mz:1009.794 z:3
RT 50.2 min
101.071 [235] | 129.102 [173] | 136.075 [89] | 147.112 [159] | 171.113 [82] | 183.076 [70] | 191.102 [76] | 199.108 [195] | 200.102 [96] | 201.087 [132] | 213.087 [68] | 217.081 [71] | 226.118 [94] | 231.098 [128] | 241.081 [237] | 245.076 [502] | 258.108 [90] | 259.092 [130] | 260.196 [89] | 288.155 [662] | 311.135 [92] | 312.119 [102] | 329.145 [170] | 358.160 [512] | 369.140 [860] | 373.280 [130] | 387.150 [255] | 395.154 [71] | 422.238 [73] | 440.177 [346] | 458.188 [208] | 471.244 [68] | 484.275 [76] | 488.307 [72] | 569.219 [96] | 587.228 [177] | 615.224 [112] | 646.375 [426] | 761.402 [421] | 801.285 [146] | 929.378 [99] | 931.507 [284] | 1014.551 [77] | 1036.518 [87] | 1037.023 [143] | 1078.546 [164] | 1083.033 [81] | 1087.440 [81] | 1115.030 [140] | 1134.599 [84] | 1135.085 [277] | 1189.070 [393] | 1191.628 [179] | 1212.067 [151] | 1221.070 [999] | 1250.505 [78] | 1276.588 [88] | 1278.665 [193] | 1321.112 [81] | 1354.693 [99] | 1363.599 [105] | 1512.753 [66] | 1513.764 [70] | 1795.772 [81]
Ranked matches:
1) EEQAEPDGTEDADKSAYLM[Oxidation]GLN[Deamidated]SADLLK, probability 99%
Elemental formula: C126H199N31O53S | Calculated monoisotopic mass: 3026.3550 Da | Matched intensity: 72% | Bonds covered: 16 of 27 | Source protein: Myosin-6 (MYH6, P13533) | Location: 371-398 | Protein's organism: Homo sapiens | Observed mass: 3026.360 Da
Assigned peaks:
101.071 [235] <Imm-Q> | 129.102 [173] <y1-H2O> | 136.075 [89] <Imm-Y> | 147.112 [159] <y1> | 171.113 [82] <internal GL> | 183.076 [70] <internal AE-H2O> | 191.102 [76] <?> | 199.108 [195] <?> | 200.102 [96] <internal QA> | 201.087 [132] <internal AE> | 213.087 [68] <internal PD> | 217.081 [71] <internal ED-CO> | 226.118 [94] <?> | 231.098 [128] <a2> | 241.081 [237] <b2-H2O> | 245.076 [502] <internal ED> | 258.108 [90] <internal EQ> | 259.092 [130] <b2> | 260.196 [89] <y2> | 288.155 [662] <?> | 311.135 [92] <internal EQA-H2O> | 312.119 [102] <?> | 329.145 [170] <internal EQA> | 358.160 [512] <?> | 369.140 [860] <b3-H2O> | 373.280 [130] <y3> | 387.150 [255] <b3> | 395.154 [71] <?> | 422.238 [73] <?> | 440.177 [346] <b4-H2O> | 458.188 [208] <b4> | 471.244 [68] <?> | 484.275 [76] <?> | 488.307 [72] <y4> | 569.219 [96] <b5-H2O> | 587.228 [177] <b5> | 615.224 [112] <internal PDGTED> | 646.375 [426] <y6> | 761.402 [421] <y7> | 801.285 [146] <?> | 929.378 [99] <?> | 931.507 [284] <y9> | 1014.551 [77] <y10-CH4SO> | 1036.518 [87] <?> | 1037.023 [143] <?> | 1078.546 [164] <y10> | 1083.033 [81] <y21-CH4SO²⁺> | 1087.440 [81] <?> | 1115.030 [140] <y21²⁺> | 1134.599 [84] <?> | 1135.085 [277] <?> | 1189.070 [393] <y23-CH4SO²⁺> | 1191.628 [179] <y11> | 1212.067 [151] <y23-H2O²⁺> | 1221.070 [999] <y23²⁺> | 1250.505 [78] <?> | 1276.588 [88] <y24-H2O²⁺> | 1278.665 [193] <?> | 1321.112 [81] <y25²⁺> | 1354.693 [99] <y12> | 1363.599 [105] <?> | 1512.753 [66] <y14> | 1513.764 [70] <y14 M+1> | 1795.772 [81] <?>

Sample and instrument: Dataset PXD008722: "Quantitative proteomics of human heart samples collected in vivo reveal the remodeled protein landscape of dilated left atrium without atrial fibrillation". Taxon: Homo sapiens. Sample conditions: material: right atrium biopsy; clinical group: mitral valve regurgitation; fraction: 12. The digest was prepared with trypsin. Spectra were acquired by HCD fragmentation; the instrument was Q Exactive.